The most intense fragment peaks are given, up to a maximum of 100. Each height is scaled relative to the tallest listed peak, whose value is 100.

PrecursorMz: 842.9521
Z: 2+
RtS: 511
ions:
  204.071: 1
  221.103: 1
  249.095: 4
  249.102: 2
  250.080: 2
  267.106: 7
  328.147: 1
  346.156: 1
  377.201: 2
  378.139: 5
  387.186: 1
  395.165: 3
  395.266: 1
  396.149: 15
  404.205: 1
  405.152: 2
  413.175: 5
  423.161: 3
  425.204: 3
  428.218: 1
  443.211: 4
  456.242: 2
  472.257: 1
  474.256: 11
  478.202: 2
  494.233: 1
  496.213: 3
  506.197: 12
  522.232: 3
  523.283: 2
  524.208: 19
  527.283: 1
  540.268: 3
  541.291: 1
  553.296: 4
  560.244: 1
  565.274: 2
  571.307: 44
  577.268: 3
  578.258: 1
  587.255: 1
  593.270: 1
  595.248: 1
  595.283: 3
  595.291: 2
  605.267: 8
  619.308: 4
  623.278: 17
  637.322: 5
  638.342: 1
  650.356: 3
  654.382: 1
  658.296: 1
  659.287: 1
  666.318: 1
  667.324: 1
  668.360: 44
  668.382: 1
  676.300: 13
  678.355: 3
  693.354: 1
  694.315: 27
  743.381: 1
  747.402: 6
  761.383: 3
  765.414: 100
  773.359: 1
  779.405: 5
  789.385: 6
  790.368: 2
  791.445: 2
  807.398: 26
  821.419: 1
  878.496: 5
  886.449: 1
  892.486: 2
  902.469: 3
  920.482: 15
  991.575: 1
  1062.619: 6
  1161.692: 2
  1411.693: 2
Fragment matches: 377.20: y3 | 474.26: y4 | 571.31: y5 | 668.36: y6 | 765.41: y7 | 878.50: y8 | 991.58: y9 | 1062.62: y10 | 1161.69: y11 | 267.11: b2 | 396.15: b3 | 524.21: b4 | 623.28: b5 | 694.32: b6 | 807.40: b7 | 404.21: b7^2+ | 920.48: b8 | 456.24: y4-18 | 553.30: y5-18 | 650.36: y6-18 | 747.40: y7-18 | 249.10: b2-18 | 378.14: b3-18 | 506.20: b4-18 | 605.27: b5-18 | 676.30: b6-18 | 789.39: b7-18 | 790.37: b7-17 | 902.47: b8-18 | 761.38: b14-17^2+ | 496.21: a4 | 595.28: a5 | 666.32: a6 | 779.41: a7 | 892.49: a8 | 328.15: int. PTE | 395.17: int. HEQ | 395.27: int. ALIP | 425.20: int. PPTE | 494.23: int. HEQV | 619.31: int. PPPPTE
Suggested sequence: EHEQVALIPPPPTEK (prob. 99%)
Mods: none | Molecular formula: C76H121N19O24 | Share of listed intensity explained: 86% | Bond coverage: 11 of 14 | Measured neutral mass: 1683.890 Da | Order taken from the database: E1-H2, T13-K15

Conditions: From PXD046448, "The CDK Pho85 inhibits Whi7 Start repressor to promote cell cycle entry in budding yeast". Taxonomy: Saccharomyces cerevisiae. Phosphoproteomics of budding yeast comparing wild-type and pho85 deletion cells expressing GAL1-driven WHI7-HA induced with beta-estradiol. Whi7 was immunoprecipitated and phosphopeptides were enriched to find Pho85-dependent phosphorylation. Recorded for this sample: genotype: wild type; method: TiO2 phospho enrichment, timsTOF Flex ddaPASEF. Enzymatic digestion was performed using trypsin.